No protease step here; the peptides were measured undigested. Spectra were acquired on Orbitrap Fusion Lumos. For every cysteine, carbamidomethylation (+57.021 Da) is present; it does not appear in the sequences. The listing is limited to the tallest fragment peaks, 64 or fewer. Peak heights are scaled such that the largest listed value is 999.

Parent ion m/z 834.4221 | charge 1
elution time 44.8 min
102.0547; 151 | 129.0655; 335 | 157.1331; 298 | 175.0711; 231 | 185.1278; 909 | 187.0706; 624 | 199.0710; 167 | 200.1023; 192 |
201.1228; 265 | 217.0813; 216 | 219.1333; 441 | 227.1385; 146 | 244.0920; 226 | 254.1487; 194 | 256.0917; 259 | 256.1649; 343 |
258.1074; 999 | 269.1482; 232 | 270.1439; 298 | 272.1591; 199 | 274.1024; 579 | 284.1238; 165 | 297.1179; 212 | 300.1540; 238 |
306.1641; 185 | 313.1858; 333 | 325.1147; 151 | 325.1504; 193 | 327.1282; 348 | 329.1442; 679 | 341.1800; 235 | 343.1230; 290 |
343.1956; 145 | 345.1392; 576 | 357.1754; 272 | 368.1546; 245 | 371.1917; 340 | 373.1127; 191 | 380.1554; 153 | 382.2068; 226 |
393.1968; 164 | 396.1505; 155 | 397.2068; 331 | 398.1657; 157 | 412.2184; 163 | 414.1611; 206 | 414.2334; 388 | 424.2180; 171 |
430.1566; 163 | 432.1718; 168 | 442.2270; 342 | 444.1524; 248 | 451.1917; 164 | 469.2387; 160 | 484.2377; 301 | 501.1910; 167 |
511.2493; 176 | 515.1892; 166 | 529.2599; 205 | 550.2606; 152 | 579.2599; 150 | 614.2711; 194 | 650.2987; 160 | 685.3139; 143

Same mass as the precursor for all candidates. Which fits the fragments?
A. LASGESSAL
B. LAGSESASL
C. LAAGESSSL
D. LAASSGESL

C, peptide LAAGESSSL.

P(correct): 99%
Peaks accounted for: 219.13 (y2+) | 306.16 (y3+) | 393.20 (y4+) | 579.26 (y6+) | 650.30 (y7+) | 185.13 (b2+) | 256.16 (b3+) | 313.19 (b4+) | 442.23 (b5+) | 529.26 (b6+) | 201.12 (y2-H2O+) | 424.22 (b5-H2O+) | 511.25 (b6-H2O+) | 685.31 (b8-H2O+) | 157.13 (a2+) | 414.23 (a5+) | 200.10 (internal-AAG) | 256.09 (internal-GES-H2O) | 258.11 (internal-AGE) | 274.10 (internal-GES) | 329.14 (internal-AAGE) | 345.14 (internal-AGES) | 102.05 (imm E)